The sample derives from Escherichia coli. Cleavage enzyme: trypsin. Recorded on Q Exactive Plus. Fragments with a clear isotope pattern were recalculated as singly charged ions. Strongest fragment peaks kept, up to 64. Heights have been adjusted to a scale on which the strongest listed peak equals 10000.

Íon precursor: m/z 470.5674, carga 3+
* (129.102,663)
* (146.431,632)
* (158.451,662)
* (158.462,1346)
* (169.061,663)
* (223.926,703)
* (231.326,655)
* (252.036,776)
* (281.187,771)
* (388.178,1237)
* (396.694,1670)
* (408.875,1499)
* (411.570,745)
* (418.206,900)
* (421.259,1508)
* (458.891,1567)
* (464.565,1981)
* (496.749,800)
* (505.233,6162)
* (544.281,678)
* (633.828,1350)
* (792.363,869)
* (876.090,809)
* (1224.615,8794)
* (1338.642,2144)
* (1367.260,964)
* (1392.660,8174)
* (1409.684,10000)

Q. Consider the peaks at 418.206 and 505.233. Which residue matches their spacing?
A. A residue mass of 87.032, that of serine (S), matches the observed gap of 87.027.

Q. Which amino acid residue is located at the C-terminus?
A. R, arginine.

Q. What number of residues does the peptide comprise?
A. Length: 13 residues.

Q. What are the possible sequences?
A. ANHRPSELSGGER - almost certain, 99%

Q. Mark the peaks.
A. [(418.21, "y4"), (505.23, "y5"), (544.28, "y10^2"), (1224.62, "y11"), (408.88, "y11^3"), (1338.64, "y12"), (792.36, "b7"), (396.69, "b7^2"), (496.75, "b9^2"), (169.06, "b2-17"), (388.18, "b7-17^2"), (464.57, "precursor-18^3"), (1409.68, "precursor")]